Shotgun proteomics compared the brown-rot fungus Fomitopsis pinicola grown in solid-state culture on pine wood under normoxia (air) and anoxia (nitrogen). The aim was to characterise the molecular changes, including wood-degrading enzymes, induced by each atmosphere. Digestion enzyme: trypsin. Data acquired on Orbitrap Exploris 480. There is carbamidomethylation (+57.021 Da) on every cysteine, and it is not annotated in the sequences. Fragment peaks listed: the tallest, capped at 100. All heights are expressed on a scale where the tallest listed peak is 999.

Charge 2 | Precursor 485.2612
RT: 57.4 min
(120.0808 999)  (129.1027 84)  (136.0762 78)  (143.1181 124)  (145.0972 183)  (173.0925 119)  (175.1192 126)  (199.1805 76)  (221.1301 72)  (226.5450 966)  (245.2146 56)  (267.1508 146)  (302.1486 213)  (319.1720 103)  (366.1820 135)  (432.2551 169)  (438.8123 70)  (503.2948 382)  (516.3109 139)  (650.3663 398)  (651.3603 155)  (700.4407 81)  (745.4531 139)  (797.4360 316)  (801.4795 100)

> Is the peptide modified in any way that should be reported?
No modification to report.

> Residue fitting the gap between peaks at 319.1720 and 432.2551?
The gap comes to 113.0831. The residue that fits is leucine or isoleucine (L/I), residue mass 113.0841.

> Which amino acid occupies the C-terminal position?
R = arginine.

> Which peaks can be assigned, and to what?
y1	175.1192
y3	319.1720
y4	432.2551
y5	503.2948
y6	650.3663
y7	797.4360
b2	173.0925
b6	651.3603
b3-H2O	302.1486
a2	145.0972
int(FFA)	366.1820
imm F	120.0808

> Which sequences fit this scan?
ATFFAIGSR (prob. 99%)